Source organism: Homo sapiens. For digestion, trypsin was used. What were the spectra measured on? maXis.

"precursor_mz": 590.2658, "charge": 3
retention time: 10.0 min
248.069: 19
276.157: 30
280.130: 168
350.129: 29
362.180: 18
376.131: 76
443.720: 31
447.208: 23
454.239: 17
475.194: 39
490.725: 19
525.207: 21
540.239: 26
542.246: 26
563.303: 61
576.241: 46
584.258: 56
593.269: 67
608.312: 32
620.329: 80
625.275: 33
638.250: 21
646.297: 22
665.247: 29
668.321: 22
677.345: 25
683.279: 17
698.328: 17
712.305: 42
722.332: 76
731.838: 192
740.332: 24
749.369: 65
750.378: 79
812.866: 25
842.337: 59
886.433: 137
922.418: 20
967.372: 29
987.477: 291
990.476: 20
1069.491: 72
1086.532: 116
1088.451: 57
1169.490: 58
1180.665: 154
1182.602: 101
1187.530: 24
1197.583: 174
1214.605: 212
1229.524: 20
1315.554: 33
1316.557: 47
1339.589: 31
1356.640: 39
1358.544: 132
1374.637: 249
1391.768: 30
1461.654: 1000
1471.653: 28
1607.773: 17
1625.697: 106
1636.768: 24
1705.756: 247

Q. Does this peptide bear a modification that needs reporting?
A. Yes, report carbamidomethylation on the N-terminus and carbamidomethylation on C4.

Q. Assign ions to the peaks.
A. 248.069 [internal SC[Carbamidomethyl]] | 276.157 [y2] | 280.130 [a2] | 376.131 [internal SC[Carbamidomethyl]Q] | 443.720 [y8++] | 542.246 [y14+++] | 563.303 [y5] | 584.258 [prec-H2O+++] | 620.329 [y6] | 638.250 [b11-H2O++] | 665.247 [b5-H2O] | 722.332 [y13-H2O++] | 749.369 [y7] | 812.866 [y14++] | 886.433 [y8] | 987.477 [y9] | 1086.532 [y10] | 1197.583 [y11-NH3] | 1214.605 [y11] | 1356.640 [y12-H2O] | 1374.637 [y12] | 1461.654 [y13]

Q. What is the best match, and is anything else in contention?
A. [Carbamidomethyl]-SYSC[Carbamidomethyl]QVTHEGSTVEK
Est. probability: 85%
Close rivals: anything else (confidence 15%)